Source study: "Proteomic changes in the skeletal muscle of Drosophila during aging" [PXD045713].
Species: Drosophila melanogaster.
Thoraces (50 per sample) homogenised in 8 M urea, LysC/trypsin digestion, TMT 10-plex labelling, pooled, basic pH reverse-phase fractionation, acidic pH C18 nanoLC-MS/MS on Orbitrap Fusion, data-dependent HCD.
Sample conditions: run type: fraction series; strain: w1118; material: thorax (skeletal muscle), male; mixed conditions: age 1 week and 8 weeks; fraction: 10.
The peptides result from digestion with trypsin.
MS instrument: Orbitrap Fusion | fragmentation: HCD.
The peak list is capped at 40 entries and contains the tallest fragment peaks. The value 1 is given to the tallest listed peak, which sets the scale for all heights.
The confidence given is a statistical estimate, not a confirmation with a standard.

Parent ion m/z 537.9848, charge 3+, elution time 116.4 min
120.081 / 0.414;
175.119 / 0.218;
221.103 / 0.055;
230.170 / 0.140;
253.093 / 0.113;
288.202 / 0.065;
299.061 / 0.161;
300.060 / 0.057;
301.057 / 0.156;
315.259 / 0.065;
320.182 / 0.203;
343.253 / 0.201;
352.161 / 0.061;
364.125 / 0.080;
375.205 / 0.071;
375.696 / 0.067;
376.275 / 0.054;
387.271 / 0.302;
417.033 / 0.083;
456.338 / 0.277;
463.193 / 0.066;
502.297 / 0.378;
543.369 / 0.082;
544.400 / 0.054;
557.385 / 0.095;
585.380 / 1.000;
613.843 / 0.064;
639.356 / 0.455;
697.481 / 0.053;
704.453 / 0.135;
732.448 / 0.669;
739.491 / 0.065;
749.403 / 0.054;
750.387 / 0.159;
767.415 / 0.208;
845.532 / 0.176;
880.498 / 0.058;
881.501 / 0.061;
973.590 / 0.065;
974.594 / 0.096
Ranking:
- (+229.16)-LLEFLQHDVIR 99%
Formula: C72[13C]4H123N18[15N]O19
Calculated monoisotopic mass: 1610.9347 Da
Precursor mass error: -1.3 ppm
Intensity explained: 84%
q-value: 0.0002
Taxon: Drosophila melanogaster
Order not shown by the fragments: none
Peak identities: 120.081 Imm-F; 175.119 y_1; 230.170 whole tag; 253.093 HD internal; 288.202 y_2; 315.259 a_1; 320.182 y_5^2+; 343.253 b_1; 352.161 HDV internal; 375.205 y_6-H2O^2+; 375.696 y_6-NH3^2+; 387.271 y_3; 456.338 b_2; 502.297 y_4; 557.385 a_3; 585.380 b_3; 639.356 y_5; 704.453 a_4; 732.448 b_4; 749.403 y_6-H2O; 750.387 y_6-NH3; 767.415 y_6; 845.532 b_5; 880.498 y_7; 881.501 y_7 13C; 973.590 b_6